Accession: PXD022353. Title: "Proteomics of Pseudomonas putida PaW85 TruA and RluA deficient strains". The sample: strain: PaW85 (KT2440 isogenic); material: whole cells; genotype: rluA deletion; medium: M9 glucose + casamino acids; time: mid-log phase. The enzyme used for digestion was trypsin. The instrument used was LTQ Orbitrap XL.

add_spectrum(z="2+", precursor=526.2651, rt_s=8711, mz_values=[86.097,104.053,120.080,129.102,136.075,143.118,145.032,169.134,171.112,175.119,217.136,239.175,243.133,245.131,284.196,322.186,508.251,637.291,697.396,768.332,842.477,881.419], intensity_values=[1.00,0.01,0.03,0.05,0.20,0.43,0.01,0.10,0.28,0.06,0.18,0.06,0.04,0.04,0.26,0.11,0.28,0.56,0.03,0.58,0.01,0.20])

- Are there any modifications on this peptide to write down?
  No modification to report.

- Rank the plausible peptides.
  GLLMEGEFR - 99%

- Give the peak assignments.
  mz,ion
86.10,imm(L/I)
104.05,imm(M)
120.08,imm(F)
143.12,a2+
171.11,b2+
175.12,y1+
217.14,internal-LM-CO
245.13,internal-LM
284.20,b3+
322.19,y2+
508.25,y4+
637.29,y5+
768.33,y6+
881.42,y7+